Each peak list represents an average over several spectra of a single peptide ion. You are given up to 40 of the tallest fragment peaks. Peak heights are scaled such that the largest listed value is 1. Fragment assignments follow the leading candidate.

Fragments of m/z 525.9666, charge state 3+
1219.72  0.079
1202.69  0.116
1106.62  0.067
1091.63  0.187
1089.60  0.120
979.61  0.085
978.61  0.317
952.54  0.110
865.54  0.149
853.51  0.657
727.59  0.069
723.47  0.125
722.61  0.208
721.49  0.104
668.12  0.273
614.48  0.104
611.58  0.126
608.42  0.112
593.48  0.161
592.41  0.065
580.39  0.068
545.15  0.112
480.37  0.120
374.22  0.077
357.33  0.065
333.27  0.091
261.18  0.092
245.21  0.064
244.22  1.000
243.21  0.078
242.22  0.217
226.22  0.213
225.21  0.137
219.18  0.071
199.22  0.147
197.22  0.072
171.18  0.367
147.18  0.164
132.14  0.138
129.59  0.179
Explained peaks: 147.18: y1 | 244.22: y2 | 357.33: y3 | 614.48: y6 | 727.59: y7 | 978.61: y9 | 611.58: y11++ | 668.12: y12++ | 242.22: b2 | 1219.72: b11 | 226.22: y2-H2O | 225.21: b2-NH3 | 580.39: b5-H2O | 1202.69: b11-NH3 | 1089.60: b10-NH3 or y10-NH3 | 979.61: y9 13C
ID: IQIDQNHISGLIPK [0.99]
Formula: C70H118N20O21

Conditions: The specimen is from Zea mays. Acquired with HCD fragmentation. Fragments were measured at unit resolution, so match them within 0.5 m/z.